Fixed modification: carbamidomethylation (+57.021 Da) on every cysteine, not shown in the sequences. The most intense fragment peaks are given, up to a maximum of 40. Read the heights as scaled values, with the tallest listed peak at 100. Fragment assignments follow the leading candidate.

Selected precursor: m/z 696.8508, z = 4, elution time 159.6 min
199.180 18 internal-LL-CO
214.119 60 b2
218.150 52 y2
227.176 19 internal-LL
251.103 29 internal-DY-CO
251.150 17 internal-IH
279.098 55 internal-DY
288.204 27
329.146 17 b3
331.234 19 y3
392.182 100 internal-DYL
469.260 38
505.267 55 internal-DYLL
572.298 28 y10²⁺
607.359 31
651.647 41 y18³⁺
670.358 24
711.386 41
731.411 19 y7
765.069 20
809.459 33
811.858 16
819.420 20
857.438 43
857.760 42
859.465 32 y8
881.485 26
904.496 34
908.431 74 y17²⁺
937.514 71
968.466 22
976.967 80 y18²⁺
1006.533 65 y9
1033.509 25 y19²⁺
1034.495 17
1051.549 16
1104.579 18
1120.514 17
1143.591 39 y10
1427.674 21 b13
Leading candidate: NVDYLLIHGTADDNVHFQNSAQIAK at M+1 90%
Modifications: none
Calculated monoisotopic mass: 2782.3675 Da
Share of listed intensity explained: 61%
Protein match: Prolyl endopeptidase FAP (FAP, Q12884)
Protein positions: 691-715
Organism: Homo sapiens

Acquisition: The sample comes from Homo sapiens. The digesting enzyme was trypsin. Fragmentation method: HCD.